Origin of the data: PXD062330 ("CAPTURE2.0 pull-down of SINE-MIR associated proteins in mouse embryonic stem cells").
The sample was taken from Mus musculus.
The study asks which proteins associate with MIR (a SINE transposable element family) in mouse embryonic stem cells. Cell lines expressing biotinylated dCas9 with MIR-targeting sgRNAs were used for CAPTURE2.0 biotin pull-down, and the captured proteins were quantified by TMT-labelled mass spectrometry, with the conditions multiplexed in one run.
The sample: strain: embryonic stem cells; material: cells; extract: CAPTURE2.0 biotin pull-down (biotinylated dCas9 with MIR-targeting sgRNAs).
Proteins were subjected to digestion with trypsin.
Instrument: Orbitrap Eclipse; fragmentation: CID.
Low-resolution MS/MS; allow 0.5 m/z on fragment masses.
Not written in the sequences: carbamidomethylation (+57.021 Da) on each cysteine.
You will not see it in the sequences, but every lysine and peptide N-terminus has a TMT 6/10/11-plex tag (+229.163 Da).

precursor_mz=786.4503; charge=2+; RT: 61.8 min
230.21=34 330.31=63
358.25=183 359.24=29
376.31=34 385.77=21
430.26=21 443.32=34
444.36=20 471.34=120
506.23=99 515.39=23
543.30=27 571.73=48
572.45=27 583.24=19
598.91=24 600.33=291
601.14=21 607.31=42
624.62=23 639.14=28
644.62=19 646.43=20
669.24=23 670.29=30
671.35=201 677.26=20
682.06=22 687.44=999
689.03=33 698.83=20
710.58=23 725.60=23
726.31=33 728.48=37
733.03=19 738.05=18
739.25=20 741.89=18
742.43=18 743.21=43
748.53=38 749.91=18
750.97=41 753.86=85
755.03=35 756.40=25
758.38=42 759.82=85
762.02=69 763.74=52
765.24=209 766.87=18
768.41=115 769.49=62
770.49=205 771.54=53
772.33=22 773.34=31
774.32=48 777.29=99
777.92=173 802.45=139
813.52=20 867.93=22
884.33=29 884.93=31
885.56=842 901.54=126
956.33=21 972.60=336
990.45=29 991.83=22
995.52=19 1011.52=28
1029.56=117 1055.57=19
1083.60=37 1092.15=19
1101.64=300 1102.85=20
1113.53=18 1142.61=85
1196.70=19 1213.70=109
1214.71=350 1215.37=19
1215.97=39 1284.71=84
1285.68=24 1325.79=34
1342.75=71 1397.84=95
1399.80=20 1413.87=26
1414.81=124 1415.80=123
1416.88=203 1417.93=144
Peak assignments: 330.31 is a1+, 358.25 is b1+, 359.24 is y3+, 430.26 is y4+, 443.32 is a2+, 471.34 is b2+, 543.30 is y5+, 572.45 is a3+, 600.33 is b3+ or y6+, 671.35 is b4+, 687.44 is y7+, 770.49 is b5+, 771.54 is b5+ isotope, 777.29 is precursor-H2O++, 802.45 is y8+, 885.56 is b6+, 901.54 is y9+, 972.60 is y10+, 1011.52 is b8-H2O+, 1029.56 is b8+, 1083.60 is y11-H2O+, 1101.64 is y11+, 1142.61 is b9+, 1213.70 is b10+, 1214.71 is y12+, 1284.71 is b11+, 1285.68 is b11+ isotope, 1397.84 is b12+
Proposed peptide: QLEAVDSGLAALR (0.99)
Modified residues: only the fixed ones
Mass error: -1.3 ppm
Explained intensity: 62%
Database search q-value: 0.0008
Protein match: Structural maintenance of chromosomes protein 5 (Smc5, Q8CG46)
Residues the ladder does not order: S7-G8